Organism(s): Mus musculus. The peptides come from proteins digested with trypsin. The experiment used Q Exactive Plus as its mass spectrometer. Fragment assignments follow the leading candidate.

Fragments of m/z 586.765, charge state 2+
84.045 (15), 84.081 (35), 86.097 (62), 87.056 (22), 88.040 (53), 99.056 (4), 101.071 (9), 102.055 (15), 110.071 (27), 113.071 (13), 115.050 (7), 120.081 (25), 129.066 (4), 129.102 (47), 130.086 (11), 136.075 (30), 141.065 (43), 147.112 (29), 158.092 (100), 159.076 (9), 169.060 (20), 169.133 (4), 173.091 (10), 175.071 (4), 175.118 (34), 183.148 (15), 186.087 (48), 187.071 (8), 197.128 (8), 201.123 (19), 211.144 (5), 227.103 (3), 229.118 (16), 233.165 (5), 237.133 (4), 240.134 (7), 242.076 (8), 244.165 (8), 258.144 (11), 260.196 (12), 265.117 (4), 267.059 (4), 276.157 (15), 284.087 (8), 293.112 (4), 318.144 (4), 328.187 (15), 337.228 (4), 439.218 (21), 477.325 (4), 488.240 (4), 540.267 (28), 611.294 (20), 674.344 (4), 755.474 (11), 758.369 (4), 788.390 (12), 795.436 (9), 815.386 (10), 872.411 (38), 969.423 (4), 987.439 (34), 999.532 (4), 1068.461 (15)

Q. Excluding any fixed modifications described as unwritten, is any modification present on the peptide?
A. None to report.

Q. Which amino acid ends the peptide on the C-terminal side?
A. K = lysine.

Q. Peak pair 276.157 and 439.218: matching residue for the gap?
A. With a residue mass of 163.063, tyrosine (Y) matches the gap of 163.061.

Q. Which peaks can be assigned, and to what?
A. y1 147.112 | y2 276.157 | y3 439.218 | y4 540.267 | y6 758.369 | y7 815.386 | y8 872.411 | y9 987.439 | b2 186.087 | y1-18 129.102 | y1-17 130.086 | y2-18 258.144 | y9-18 969.423 | b2-17 169.060 | b3-17 284.087 | a1 87.056 | a2 158.092 | GG internal 115.050 | AD-28 internal 159.076 | AT internal 173.091 | AD internal 187.071 | TY internal 265.117 | YE internal 293.112 | immonium E-18 84.045 | immonium K-17 84.081 | immonium D 88.040 | immonium E 102.055 | immonium F 120.081 | immonium Y 136.075

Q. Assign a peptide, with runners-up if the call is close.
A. NADGGFATYEK (99%)